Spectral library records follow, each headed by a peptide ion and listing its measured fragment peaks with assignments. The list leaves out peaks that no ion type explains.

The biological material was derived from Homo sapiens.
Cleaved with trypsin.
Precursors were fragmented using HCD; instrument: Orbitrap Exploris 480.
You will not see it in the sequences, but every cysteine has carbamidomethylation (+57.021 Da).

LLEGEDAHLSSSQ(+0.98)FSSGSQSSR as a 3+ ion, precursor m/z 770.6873
  110.071 | 11 imm(H)
  120.080 | 33 imm(F)
  175.119 | 7 y1
  199.180 | 100 a2
  209.103 | 4 internal AH
  215.139 | 5 internal LE-CO
  227.175 | 38 b2
  243.133 | 5 internal LE
  251.150 | 6 internal HL
  262.151 | 6 y2
  349.183 | 10 y3
  356.215 | 4 b3
  477.240 | 6 y4
  564.267 | 9 y5
  621.305 | 24 y6
  623.276 | 9 y12++
  708.325 | 34 y7
  777.346 | 4 y8-H2O
  791.855 | 9 y15++
  795.357 | 47 y8
  827.373 | 6 y16++
  865.401 | 6 b8
  942.422 | 24 y9
  968.919 | 4 y19-H2O++
  977.923 | 17 y19++
  1033.444 | 19 y20-H2O++
  1033.933 | 18 y20-NH3++
  1042.443 | 29 y20++
  1071.476 | 6 y10
  1098.997 | 10 y21++
  1158.496 | 11 y11
  1245.531 | 15 y12
  1314.548 | 4 y13-H2O
  1332.563 | 48 y13
  1350.611 | 4 b13-H2O
  1368.634 | 6 b13
  1445.640 | 19 y14
Probability: 99%

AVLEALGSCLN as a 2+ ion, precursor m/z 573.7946
  133.043 | 23 imm(C(cam))
  133.061 | 100 y1
  143.118 | 33 a2
  171.113 | 41 b2
  229.119 | 9 y2-NH3
  246.150 | 5 y2
  284.196 | 11 b3
  287.082 | 18 internal GSC-H2O
  305.091 | 16 internal GSC
  314.171 | 20 internal LEA
  371.194 | 12 internal EALG
  406.178 | 8 y3
  413.241 | 11 b4
  466.267 | 6 b5-H2O
  484.278 | 24 b5
  597.362 | 13 b6
  654.388 | 6 b7
Probability: 99%